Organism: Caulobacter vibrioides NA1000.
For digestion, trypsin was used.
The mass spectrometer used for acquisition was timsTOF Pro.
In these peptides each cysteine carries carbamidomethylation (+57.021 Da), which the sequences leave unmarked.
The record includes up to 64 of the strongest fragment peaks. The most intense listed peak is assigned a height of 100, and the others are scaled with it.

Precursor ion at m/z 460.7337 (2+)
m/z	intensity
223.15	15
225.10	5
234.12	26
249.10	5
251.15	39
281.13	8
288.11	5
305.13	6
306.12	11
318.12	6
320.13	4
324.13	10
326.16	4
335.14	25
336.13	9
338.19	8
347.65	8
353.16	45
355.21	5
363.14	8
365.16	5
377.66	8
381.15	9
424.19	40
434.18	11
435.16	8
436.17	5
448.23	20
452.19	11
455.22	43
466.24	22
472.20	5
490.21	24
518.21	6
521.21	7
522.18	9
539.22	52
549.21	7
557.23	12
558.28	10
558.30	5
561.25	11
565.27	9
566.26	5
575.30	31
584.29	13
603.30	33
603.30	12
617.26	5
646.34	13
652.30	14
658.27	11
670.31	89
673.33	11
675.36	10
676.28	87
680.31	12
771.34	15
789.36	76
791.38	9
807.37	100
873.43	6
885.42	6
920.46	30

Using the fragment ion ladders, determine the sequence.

The 2+ precursor ion, m/z 460.7337, has neutral mass 919.453 Da.

From a start of water plus a proton (19.018), the y ions read from the C-terminal end:
y(n) 455.22: +436.20 = a gap of unknown composition
y(n) 670.31: +215.09 = a gap (could be N + T, or Q + S, in either order)
y(n) 807.37: +137.06 = H
Mass difference, last y ion to MH+: 113.09 = L/I

b series, read from the N-terminus, beginning at a proton (1.007):
b2 251.15: +250.14 = a gap (could be H + L/I, in either order)
b3 338.19: +87.04 = S
b4 466.24: +128.05 = Q
b5 603.30: +137.06 = H
b(n) 789.36: +186.06 = a gap (could be W, or A + D, or E + G, in either order)
Last b -> MH+ - H2O (whole peptide): 113.09 = L/I

So far the sequence reads LHSQH[gap 186.06]L, with masses in place of the unread parts. I and L are not distinguished.

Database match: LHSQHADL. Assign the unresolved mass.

186.06 Da is AD, whose residues add up to 186.064.
The whole peptide comes to 919.451 Da, against 919.453 measured.

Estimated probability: 0.99
Ions assigned:
mz,ion
223.15,a2
251.15,b2
324.13,HAD internal
335.14,HSQ-H2O internal
338.19,b3
353.16,HSQ internal
424.19,SQHA internal
448.23,b4-H2O
452.19,QHAD internal
455.22,y4
466.24,b4
490.21,HSQH internal
565.27,y5-H2O
566.26,y5-NH3
575.30,a5
603.30,b5
652.30,y6-H2O
670.31,y6
789.36,b7
807.37,y7
920.46,p